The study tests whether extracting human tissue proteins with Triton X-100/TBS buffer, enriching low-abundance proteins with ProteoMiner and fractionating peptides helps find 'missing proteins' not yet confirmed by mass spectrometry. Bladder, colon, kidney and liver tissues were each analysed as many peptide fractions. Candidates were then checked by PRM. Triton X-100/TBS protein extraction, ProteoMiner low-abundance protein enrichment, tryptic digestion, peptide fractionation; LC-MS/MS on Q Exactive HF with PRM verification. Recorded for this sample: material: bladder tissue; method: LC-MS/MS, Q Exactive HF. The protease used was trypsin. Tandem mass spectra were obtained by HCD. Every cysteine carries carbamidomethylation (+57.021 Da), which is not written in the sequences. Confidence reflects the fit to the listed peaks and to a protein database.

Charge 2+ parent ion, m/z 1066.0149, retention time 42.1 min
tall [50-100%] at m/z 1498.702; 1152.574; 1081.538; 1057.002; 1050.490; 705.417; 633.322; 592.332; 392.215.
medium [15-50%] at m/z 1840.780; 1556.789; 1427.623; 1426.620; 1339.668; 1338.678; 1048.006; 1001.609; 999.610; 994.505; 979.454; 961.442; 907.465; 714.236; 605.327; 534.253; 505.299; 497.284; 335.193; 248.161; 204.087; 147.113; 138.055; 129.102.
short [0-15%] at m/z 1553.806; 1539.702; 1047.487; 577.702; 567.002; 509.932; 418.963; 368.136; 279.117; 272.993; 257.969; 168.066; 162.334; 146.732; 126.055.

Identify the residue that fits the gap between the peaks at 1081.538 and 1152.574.
The difference is 71.036, which corresponds to alanine (A), residue mass 71.037.

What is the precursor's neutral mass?
2130.015 Da, calculated as (m/z − 1.00728) × 2.

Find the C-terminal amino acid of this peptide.
Lysine, written K.

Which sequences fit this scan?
{"KGSSSSVCSVASSSDISLGSTK": 0.99}

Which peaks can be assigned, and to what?
147.113,y1+
248.161,y2+
335.193,y3+
392.215,y4+
505.299,y5+
592.332,y6+
705.417,y7+
994.505,y10+
1081.538,y11+
1152.574,y12+
1338.678,y14+
1498.702,y15+
534.253,b6+
633.322,b7+
979.454,b10+
1050.490,b11+
1426.620,b15+
1539.702,b16+
129.102,y1-H2O+
961.442,b10-H2O+
605.327,a7+
1057.002,p-H2O++
1427.623,b15+ isotope

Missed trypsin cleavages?
It contains 1, located after K1.

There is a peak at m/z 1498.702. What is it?
At m/z 1498.702 the ion is y15+, which denotes the last 15 residues (CSVASSSDISLGSTK), charge 1+.

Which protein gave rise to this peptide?
E3 ubiquitin-protein ligase HECTD1 (HECTD1, Q9ULT8), residues 1382 to 1403.